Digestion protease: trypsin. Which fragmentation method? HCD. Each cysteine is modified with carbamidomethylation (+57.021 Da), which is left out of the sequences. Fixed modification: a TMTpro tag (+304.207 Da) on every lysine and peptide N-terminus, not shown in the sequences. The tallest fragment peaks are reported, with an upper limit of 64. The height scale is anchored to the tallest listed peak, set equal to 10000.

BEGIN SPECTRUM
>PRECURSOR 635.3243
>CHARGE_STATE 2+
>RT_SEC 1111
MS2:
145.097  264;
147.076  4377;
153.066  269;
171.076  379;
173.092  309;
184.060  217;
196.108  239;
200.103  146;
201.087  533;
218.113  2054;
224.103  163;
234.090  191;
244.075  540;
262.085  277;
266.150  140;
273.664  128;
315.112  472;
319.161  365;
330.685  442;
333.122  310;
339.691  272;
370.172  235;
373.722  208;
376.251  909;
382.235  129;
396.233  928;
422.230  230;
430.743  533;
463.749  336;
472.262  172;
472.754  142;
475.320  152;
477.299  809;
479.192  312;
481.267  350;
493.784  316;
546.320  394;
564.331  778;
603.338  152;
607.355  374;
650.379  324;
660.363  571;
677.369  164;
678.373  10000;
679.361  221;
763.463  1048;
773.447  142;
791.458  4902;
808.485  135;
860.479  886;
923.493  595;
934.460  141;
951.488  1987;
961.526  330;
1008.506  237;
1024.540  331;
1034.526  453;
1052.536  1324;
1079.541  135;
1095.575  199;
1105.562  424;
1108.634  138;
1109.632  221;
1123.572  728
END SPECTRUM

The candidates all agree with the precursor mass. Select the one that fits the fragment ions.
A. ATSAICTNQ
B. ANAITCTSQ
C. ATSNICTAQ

Answer: C

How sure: 99%
Peak labels: int. TA-CO (145.10); y1 (147.08); int. TA (173.09); y2-H2O (200.10); y2-NH3 (201.09); y2 (218.11); int. CT-CO (234.09); int. CT-H2O (244.08); int. CT (262.09); int. CTA-H2O (315.11); y3 (319.16); int. CTA (333.12); b1 (376.25); b2 (477.30); y4 (479.19); b3-H2O (546.32); b3 (564.33); a4 (650.38); b4-H2O (660.36); b4 (678.37); a5 (763.46); b5-H2O (773.45); b5 (791.46); a6 (923.49); b6-NH3 (934.46); b6 (951.49); a7 (1024.54); b7-H2O (1034.53); b7 (1052.54); a8 (1095.58); b8-H2O (1105.56); b8 (1123.57)